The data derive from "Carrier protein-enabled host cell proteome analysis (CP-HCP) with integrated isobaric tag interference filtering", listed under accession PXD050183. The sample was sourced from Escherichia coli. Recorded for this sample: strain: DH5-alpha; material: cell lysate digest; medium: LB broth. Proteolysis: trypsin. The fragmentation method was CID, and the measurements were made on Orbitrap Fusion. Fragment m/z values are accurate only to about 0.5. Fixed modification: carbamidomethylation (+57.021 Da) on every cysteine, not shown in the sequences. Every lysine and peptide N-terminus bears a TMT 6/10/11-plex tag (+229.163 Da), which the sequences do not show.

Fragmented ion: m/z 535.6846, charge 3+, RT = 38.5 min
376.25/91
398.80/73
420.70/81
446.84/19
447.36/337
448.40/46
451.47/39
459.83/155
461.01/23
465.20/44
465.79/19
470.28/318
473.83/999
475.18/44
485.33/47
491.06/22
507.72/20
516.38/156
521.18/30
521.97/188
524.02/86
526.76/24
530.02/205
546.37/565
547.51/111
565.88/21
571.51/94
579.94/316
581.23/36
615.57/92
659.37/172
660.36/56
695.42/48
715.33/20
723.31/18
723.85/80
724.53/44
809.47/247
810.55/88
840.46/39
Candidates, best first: {"AALPLNHLVAK": "confident, 99%"}
Formula: C69[13C]8H131N17[15N]2O17 | Calculated mass: 1604.0179 Da | Matched intensity: 64% | Bonds covered: 7 of 10 | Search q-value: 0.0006 | Protein match: Tryptophan synthase alpha chain (trpA, Q8X7B5) | Species: Escherichia coli | Precursor neutral mass: 1604.032 Da | Residues the ladder does not order: A1-L3, P4-L5
Annotation: {"b_7++": 473.83, "y_3": 546.37, "y_2": 447.36, "b_9++": 579.94, "b_6": 809.47, "y_4": 659.37, "y_3 13C": 547.51, "b_10++": 615.57, "y_1": 376.25, "b_6 13C": 810.55, "y_5++": 398.80, "y_4 13C": 660.36, "b_5": 695.42, "b_3": 485.33, "y_2 13C": 448.40}